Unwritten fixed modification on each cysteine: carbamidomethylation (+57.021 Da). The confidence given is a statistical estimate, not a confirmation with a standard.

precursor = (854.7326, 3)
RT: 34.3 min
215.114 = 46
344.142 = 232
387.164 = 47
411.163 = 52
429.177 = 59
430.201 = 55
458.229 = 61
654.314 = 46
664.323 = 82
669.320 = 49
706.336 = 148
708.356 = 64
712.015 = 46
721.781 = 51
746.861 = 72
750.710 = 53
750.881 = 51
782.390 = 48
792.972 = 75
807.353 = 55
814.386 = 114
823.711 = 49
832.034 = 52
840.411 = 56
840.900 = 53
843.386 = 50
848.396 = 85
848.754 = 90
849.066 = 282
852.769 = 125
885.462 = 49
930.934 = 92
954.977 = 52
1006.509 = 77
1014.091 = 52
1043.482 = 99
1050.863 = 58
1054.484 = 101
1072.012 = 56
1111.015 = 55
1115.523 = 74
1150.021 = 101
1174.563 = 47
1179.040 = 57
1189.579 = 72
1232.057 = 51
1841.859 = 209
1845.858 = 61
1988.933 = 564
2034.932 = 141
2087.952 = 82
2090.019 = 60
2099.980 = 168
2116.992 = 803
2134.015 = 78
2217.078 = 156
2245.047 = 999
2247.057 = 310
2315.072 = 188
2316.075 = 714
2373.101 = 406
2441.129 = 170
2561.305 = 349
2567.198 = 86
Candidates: {"VDEIATDVDKTPHAWYFQQAGNG": "98%"}
Modified residues: none; Elemental formula: C114H164N30O38; Precursor mass error: -2.5 ppm; Cleavages seen: 11 of 22; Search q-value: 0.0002; From protein: Aspartate carbamoyltransferase catalytic subunit (pyrB, P0A788); Taxon: Escherichia coli; Neutral mass: 2561.176 Da; Peptide ends: one end was not made by the enzyme
Fragment annotation:
215.114 = 46 = ?
344.142 = 232 = b3
387.164 = 47 = ?
411.163 = 52 = ?
429.177 = 59 = y5-NH3
430.201 = 55 = ?
458.229 = 61 = ?
654.314 = 46 = ?
664.323 = 82 = ?
669.320 = 49 = ?
706.336 = 148 = ?
708.356 = 64 = ?
712.015 = 46 = ?
721.781 = 51 = ?
746.861 = 72 = b14(2+)
750.710 = 53 = ?
750.881 = 51 = ?
782.390 = 48 = ?
792.972 = 75 = ?
807.353 = 55 = ?
814.386 = 114 = ?
823.711 = 49 = ?
832.034 = 52 = ?
840.411 = 56 = ?
840.900 = 53 = ?
843.386 = 50 = ?
848.396 = 85 = ?
848.754 = 90 = ?
849.066 = 282 = precursor-NH3(3+)
852.769 = 125 = ?
885.462 = 49 = ?
930.934 = 92 = ?
954.977 = 52 = ?
1006.509 = 77 = ?
1014.091 = 52 = ?
1043.482 = 99 = ?
1050.863 = 58 = ?
1054.484 = 101 = ?
1072.012 = 56 = ?
1111.015 = 55 = ?
1115.523 = 74 = ?
1150.021 = 101 = b20-NH3(2+)
1174.563 = 47 = y21(2+)
1179.040 = 57 = ?
1189.579 = 72 = ?
1232.057 = 51 = y22(2+)
1841.859 = 209 = b16
1845.858 = 61 = ?
1988.933 = 564 = b17
2034.932 = 141 = y18
2087.952 = 82 = y19-H2O
2090.019 = 60 = ?
2099.980 = 168 = b18-NH3
2116.992 = 803 = b18
2134.015 = 78 = ?
2217.078 = 156 = ?
2245.047 = 999 = b19
2247.057 = 310 = ?
2315.072 = 188 = ?
2316.075 = 714 = b20
2373.101 = 406 = b21
2441.129 = 170 = ?
2561.305 = 349 = ?
2567.198 = 86 = ?

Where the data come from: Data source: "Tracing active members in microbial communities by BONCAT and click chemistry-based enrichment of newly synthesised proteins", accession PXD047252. The study's record names Saccharomyces cerevisiae and Escherichia coli str. K-12 substr. W3110. Experimental condition: extract: newly synthesised protein eluate (amino acid-blocked streptavidin beads). Digestion: trypsin. Tandem mass spectra were obtained on Bruker Daltonics timsTOF series.